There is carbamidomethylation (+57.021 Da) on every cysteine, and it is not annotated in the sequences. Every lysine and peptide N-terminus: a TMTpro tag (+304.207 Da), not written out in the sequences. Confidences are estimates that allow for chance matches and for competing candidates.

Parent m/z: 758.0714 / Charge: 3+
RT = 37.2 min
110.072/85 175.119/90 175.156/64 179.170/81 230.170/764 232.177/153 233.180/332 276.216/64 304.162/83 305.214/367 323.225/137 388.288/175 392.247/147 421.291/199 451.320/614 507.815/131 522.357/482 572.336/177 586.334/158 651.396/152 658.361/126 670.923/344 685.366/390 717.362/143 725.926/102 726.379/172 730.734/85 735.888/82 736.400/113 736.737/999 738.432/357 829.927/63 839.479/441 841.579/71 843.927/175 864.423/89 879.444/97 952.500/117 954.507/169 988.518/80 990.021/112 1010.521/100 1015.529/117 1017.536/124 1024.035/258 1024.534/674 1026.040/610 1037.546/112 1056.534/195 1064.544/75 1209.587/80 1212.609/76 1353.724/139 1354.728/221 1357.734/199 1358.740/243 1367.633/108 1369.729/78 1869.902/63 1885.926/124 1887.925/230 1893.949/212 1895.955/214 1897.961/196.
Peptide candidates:
1) SKW(+31.99)EM(+15.99)DTSEAK | highly likely, 90%
Formula: C79[13C]21H161N17[15N]6O33S
Monoisotopic mass: 2271.1874 Da
Error: +2.2 ppm
Intensity explained: 32%
Bonds covered: 8 of 10
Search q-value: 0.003
Protein match: YLP motif-containing protein 1 (YLPM1, P49750)
Taxon: Homo sapiens
Precursor neutral mass: 2271.192 Da
Order not fixed by the main ion series: K2-E4
Assignments:
110.072/85(n/a) 175.119/90(n/a) 175.156/64(n/a) 179.170/81(n/a) 230.170/764(n/a) 232.177/153(n/a) 233.180/332(n/a) 276.216/64(n/a) 304.162/83(n/a) 305.214/367(tag ion) 323.225/137(n/a) 388.288/175(n/a) 392.247/147(b1) 421.291/199(n/a) 451.320/614(y1) 507.815/131(n/a) 522.357/482(y2) 572.336/177(n/a) 586.334/158(b4²⁺) 651.396/152(y3) 658.361/126(n/a) 670.923/344(n/a) 685.366/390(n/a) 717.362/143(b6²⁺) 725.926/102(n/a) 726.379/172(n/a) 730.734/85(n/a) 735.888/82(n/a) 736.400/113(n/a) 736.737/999(precursor-CH4SO³⁺) 738.432/357(y4) 829.927/63(n/a) 839.479/441(y5) 841.579/71(n/a) 843.927/175(n/a) 864.423/89(n/a) 879.444/97(n/a) 952.500/117(n/a) 954.507/169(y6) 988.518/80(n/a) 990.021/112(n/a) 1010.521/100(n/a) 1015.529/117(n/a) 1017.536/124(n/a) 1024.035/258(n/a) 1024.534/674(n/a) 1026.040/610(n/a) 1037.546/112(y7-CH4SO) 1056.534/195(n/a) 1064.544/75(n/a) 1209.587/80(n/a) 1212.609/76(n/a) 1353.724/139(n/a) 1354.728/221(n/a) 1357.734/199(n/a) 1358.740/243(n/a) 1367.633/108(n/a) 1369.729/78(b6-CH4SO) 1869.902/63(n/a) 1885.926/124(n/a) 1887.925/230(n/a) 1893.949/212(n/a) 1895.955/214(n/a) 1897.961/196(n/a).

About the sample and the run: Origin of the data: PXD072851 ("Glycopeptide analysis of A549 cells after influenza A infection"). Sample details: organism: Homo sapiens; influenza A virus; strain: A549; material: cells; fraction: F14. The proteins underwent trypsin digestion. The data were collected using HCD fragmentation.